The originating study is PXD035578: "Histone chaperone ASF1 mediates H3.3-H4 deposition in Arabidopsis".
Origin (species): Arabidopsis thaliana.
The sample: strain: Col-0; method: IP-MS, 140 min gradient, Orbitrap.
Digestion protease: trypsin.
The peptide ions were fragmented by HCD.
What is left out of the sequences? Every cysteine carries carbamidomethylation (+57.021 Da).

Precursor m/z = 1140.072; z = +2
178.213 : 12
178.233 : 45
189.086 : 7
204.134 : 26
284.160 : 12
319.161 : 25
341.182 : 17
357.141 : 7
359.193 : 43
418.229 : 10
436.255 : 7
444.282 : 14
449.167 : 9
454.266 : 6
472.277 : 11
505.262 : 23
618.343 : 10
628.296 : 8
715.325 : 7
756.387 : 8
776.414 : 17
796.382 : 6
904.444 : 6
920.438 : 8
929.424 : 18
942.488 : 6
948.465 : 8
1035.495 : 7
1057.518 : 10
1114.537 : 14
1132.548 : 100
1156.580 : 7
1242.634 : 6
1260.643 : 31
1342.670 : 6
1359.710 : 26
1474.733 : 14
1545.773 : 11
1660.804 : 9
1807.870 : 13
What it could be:
#1 STLGIFDADVKPSGDSALSVDGK | secure
Modifications: none | Chemical formula: C98H159N25O37 | Monoisotopic mass: 2278.1329 Da | Matched intensity: 78% | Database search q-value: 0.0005 | Cleavage: one end was not made by the enzyme
Ions assigned: y2 204.134, y3 319.161, y4 418.229, y5 505.262, y6 618.343, y8 776.414, y10 948.465, y11 1035.495, y12 1132.548, y13 1260.643, y14 1359.710, y15 1474.733, y16 1545.773, y17 1660.804, y18 1807.870, y18(2+) 904.444, b2 189.086, b4 359.193, b5 472.277, b9 920.438, y12-18 1114.537, y13-18 1242.634, b3-18 284.160, b4-18 341.182, b5-18 454.266, a5 444.282, int PSGD 357.141, int FDAD 449.167